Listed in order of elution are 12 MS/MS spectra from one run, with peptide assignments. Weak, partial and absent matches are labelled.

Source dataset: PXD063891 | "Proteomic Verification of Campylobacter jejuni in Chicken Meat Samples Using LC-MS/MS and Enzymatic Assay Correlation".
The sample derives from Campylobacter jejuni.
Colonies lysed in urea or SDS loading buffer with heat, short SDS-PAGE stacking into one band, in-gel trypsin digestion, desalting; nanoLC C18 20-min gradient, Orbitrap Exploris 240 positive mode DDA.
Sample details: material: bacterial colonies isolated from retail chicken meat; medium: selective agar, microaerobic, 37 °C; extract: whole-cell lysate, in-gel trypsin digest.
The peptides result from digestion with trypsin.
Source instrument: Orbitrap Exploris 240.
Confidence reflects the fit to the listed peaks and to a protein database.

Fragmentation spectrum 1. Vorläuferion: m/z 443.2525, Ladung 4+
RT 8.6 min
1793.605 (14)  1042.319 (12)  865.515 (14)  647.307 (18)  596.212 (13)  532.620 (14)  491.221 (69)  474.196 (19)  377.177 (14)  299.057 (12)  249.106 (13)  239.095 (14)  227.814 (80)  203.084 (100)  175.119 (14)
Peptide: AKAVKEALIAQGVNSDR (confidence 90%)
Fragment ions: [(175.119, "y1"), (377.177, "y3"), (474.196, "y4-NH3"), (491.221, "y4"), (532.620, "b16^3"), (647.307, "y6")]

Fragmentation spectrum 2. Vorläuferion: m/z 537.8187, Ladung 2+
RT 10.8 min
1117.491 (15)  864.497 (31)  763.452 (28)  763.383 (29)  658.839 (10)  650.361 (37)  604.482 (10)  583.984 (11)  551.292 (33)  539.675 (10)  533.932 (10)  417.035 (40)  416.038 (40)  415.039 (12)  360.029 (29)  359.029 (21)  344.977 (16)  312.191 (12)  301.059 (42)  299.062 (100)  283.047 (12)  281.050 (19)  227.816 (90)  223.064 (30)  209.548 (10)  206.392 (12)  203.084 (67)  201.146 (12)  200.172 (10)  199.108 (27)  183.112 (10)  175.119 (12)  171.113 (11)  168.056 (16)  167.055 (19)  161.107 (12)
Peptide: IPTIVAAAYR (confidence 90%)
Fragment ions: [(175.119, "y1"), (312.191, "b3"), (551.292, "y5"), (650.361, "y6"), (763.452, "y7"), (864.497, "y8")]

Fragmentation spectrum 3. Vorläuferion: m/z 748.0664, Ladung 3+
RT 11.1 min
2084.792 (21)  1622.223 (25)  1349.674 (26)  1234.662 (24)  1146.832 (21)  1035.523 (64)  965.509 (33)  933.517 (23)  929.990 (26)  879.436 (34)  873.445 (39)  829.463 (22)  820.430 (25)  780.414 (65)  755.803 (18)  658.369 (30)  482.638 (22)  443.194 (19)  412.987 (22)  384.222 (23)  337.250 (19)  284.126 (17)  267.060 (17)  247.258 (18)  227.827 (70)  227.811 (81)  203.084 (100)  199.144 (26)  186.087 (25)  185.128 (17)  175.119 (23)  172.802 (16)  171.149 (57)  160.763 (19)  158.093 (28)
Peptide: VVNALGEPIDAKGVINSNEFR (confidence 50%) / VVNALGEPIDAKGVINANEYR (confidence 40%)
Fragment ions for the leading candidate: [(158.093, "y1-NH3"), (171.149, "a2"), (175.119, "y1"), (185.128, "internal AL"), (186.087, "internal NA"), (199.144, "b2"), (284.126, "internal GEP"), (384.222, "b4"), (780.414, "b8"), (873.445, "y16^2"), (879.436, "y7"), (929.990, "y17^2"), (965.509, "y18^2"), (1035.523, "y9"), (1234.662, "y11"), (1349.674, "y12")]

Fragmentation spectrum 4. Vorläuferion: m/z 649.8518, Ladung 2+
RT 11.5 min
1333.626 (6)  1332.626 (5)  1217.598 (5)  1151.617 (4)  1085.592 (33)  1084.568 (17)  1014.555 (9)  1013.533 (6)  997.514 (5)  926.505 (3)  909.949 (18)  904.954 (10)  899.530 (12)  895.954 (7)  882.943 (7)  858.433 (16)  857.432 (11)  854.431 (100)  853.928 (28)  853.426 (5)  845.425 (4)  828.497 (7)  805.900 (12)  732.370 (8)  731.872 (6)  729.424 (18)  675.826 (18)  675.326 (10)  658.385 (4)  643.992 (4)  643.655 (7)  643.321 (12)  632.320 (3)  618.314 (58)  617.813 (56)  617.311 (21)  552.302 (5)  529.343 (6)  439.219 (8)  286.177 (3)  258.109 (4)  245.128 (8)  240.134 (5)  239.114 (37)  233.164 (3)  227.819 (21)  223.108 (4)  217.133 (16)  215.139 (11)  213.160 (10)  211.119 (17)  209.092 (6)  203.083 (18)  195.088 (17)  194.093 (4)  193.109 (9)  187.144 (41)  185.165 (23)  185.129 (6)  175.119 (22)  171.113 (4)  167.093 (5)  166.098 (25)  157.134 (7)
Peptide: TLASNFIIYEK (confidence 50%)
Fragment ions: [(187.144, "a2"), (215.139, "b2"), (286.177, "b3"), (439.219, "y3"), (552.302, "y4"), (926.505, "y7"), (1013.533, "y8"), (1084.568, "y9")]

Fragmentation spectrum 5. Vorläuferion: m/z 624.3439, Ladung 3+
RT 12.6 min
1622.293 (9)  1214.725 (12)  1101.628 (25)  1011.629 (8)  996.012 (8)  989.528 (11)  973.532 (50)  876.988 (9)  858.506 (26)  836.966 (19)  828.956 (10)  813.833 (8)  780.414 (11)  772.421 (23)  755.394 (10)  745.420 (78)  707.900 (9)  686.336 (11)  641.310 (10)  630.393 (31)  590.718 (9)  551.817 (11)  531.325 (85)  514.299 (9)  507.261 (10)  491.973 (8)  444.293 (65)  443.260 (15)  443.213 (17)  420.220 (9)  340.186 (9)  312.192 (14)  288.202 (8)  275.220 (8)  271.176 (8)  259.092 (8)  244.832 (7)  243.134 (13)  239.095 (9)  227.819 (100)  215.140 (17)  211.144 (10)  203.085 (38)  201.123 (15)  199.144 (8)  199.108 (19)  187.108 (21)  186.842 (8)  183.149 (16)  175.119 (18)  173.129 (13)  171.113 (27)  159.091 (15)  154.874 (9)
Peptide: no peptide assigned

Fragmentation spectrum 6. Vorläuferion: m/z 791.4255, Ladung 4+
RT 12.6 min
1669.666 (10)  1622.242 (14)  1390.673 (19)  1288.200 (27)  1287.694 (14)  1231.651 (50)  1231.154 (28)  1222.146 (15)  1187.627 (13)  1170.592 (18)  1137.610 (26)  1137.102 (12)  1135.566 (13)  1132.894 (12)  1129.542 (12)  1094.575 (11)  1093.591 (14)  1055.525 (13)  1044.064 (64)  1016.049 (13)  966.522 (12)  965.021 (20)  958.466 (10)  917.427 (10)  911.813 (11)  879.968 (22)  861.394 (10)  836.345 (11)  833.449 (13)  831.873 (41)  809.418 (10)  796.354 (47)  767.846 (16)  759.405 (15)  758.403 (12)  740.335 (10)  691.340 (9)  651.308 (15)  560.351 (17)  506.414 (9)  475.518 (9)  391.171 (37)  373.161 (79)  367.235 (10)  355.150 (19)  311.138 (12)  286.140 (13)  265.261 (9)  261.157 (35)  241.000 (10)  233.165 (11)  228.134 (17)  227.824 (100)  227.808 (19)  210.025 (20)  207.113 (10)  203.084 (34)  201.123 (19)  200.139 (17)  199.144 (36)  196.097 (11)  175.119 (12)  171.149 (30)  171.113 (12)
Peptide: FQDVVISTSVGTGLGALAEEINKSADKTGVR (confidence 90%)
Fragment ions: [(175.119, "y1"), (228.134, "internal GLG"), (560.351, "y5"), (758.403, "y23^3"), (759.405, "y14^2"), (833.449, "y8"), (879.968, "y17^2"), (965.021, "y19^2"), (1044.064, "y21^2"), (1093.591, "y22^2"), (1137.102, "y23^2"), (1137.610, "y23^2 isotope"), (1187.627, "y24^2"), (1222.146, "y25-H2O^2"), (1231.154, "y25^2"), (1231.651, "y25^2 isotope"), (1287.694, "y26^2"), (1288.200, "y26^2 isotope")]

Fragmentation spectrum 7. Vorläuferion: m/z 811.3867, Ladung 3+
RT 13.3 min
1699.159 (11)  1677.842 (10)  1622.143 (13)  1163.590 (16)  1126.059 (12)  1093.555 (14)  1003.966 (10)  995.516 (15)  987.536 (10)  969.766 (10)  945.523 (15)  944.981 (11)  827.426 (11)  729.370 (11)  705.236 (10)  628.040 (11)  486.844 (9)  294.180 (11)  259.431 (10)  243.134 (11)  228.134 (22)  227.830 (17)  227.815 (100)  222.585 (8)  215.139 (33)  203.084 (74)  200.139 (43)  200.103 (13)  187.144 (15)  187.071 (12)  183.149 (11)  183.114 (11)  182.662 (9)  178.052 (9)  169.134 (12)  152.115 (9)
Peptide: NISDTEVSEFFAPMLRGEDFK (confidence 90%)
Fragment ions: [(200.139, "a2"), (228.134, "b2"), (294.180, "y2"), (729.370, "y12^2"), (995.516, "y8"), (1003.966, "b18-NH3^2"), (1163.590, "y10")]

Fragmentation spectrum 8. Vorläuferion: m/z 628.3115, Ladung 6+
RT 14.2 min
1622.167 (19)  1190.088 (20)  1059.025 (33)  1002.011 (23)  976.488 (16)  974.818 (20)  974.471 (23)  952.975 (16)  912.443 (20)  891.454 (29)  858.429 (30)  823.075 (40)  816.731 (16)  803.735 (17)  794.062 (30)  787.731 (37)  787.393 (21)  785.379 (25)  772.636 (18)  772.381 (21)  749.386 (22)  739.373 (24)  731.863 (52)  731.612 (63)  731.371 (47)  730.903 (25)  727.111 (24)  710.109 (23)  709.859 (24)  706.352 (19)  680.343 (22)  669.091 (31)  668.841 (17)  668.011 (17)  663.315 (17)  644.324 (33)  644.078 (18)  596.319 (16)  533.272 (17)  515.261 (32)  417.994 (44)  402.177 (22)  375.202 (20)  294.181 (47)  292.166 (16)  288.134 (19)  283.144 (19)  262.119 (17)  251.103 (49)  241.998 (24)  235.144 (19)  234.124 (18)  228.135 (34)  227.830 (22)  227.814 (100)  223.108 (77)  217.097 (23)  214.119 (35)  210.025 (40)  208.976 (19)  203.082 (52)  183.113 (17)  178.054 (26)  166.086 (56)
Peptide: unassigned

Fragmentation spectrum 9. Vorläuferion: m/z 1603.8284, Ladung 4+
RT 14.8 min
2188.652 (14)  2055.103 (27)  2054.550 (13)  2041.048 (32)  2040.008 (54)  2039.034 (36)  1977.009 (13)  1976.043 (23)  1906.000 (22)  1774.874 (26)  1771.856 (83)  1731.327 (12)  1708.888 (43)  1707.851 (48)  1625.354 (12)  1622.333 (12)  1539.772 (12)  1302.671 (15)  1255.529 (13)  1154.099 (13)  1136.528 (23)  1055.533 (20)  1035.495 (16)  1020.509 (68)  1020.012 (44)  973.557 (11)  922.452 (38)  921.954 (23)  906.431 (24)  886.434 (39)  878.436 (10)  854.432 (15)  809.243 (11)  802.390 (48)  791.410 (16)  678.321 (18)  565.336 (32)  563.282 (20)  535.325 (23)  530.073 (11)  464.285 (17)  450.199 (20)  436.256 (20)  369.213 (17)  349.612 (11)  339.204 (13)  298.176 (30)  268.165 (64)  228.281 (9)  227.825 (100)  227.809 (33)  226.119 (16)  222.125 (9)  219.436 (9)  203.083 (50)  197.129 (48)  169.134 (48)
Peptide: no confident match

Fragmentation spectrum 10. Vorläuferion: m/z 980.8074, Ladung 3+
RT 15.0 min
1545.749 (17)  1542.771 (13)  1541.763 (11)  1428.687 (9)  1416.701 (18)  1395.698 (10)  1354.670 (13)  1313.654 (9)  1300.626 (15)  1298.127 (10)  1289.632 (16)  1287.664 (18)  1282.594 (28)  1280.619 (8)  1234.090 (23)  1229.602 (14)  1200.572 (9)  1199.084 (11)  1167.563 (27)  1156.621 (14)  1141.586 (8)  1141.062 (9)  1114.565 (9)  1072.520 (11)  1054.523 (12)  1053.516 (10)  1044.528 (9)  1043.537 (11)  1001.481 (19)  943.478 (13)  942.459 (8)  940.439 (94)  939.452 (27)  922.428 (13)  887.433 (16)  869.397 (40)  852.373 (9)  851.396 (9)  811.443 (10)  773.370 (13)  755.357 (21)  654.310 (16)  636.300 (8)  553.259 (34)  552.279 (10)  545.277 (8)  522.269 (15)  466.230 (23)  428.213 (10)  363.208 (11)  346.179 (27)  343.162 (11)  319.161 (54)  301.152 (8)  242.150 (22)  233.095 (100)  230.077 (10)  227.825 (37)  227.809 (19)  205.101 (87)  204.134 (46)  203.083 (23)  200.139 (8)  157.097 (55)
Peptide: unassigned

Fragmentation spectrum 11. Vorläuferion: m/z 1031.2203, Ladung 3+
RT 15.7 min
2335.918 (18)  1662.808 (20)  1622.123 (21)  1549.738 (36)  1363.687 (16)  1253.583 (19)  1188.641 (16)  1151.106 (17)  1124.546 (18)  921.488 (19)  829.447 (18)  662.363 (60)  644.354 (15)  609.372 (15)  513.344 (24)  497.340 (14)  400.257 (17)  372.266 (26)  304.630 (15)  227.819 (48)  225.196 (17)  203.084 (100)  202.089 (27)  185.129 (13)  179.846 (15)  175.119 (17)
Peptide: no peptide assigned

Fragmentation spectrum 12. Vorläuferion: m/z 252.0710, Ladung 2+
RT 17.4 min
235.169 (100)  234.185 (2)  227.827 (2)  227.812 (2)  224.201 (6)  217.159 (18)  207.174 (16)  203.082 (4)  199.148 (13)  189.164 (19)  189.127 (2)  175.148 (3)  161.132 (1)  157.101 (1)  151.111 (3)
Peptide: none found